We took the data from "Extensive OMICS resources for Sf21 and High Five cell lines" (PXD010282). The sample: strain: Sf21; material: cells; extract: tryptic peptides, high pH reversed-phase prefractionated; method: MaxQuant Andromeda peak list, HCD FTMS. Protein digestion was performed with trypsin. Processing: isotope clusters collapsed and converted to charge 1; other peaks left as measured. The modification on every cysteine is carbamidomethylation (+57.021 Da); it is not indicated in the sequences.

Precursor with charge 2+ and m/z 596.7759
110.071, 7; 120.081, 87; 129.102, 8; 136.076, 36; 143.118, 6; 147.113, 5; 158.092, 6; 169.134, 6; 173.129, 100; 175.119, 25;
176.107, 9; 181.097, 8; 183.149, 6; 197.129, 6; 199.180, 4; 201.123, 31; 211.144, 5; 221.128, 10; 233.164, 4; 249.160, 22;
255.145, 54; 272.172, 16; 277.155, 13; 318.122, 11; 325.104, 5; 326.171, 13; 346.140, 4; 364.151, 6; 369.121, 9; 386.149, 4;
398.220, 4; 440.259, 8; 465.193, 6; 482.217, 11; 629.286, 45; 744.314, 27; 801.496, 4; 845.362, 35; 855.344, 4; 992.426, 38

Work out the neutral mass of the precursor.
The m/z less the proton mass (1.00728), all multiplied by 2, is 1191.537 Da.

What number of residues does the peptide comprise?
9 residues long.

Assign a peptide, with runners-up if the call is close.
SLFTDFFCR (99%)

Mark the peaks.
120.081 F immonium | 158.092 y1-NH3 | 173.129 a2 | 175.119 y1 | 201.123 b2 | 318.122 y2-NH3 | 364.151 y5-NH3++ | 465.193 y3-NH3 | 482.217 y3 | 629.286 y4 | 744.314 y5 | 845.362 y6 | 992.426 y7

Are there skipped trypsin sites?
There are none.

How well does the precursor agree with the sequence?
The m/z calculates to 596.7764, so the error is -0.9 ppm.